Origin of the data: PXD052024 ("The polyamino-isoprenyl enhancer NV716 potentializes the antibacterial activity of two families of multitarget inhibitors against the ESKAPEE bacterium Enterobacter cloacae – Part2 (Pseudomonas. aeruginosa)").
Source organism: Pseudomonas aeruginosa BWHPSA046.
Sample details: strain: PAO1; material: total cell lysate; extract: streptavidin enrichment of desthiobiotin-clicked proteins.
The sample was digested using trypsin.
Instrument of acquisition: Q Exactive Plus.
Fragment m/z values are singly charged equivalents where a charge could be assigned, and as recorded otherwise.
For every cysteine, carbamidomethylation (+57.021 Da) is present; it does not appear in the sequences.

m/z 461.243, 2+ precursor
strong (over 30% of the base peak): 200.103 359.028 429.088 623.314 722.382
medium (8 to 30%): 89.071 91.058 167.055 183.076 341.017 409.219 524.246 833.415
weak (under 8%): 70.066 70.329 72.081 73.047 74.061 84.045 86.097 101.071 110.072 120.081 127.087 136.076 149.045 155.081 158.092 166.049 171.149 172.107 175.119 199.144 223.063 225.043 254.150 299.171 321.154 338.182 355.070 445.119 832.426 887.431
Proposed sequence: AQVVDAYR
Match confidence: 99%
Mods: none | Formula: C40H64N12O13 | Theoretical neutral mass: 920.4716 Da | Matched intensity: 53% | Bond coverage: 6 of 7
Fragment annotation: 175.119 = y1; 338.182 = y2; 409.219 = y3; 524.246 = y4; 623.314 = y5; 722.382 = y6; 200.103 = b2; 299.171 = b3; 158.092 = y1-NH3; 321.154 = y2-NH3; 832.426 = y7-H2O; 833.415 = y7-NH3; 183.076 = b2-NH3; 172.107 = a2; 171.149 = internal-VV-CO; 199.144 = internal-VV; 72.081 = immonium V; 84.045 = immonium Q-NH3; 101.071 = immonium Q; 136.076 = immonium Y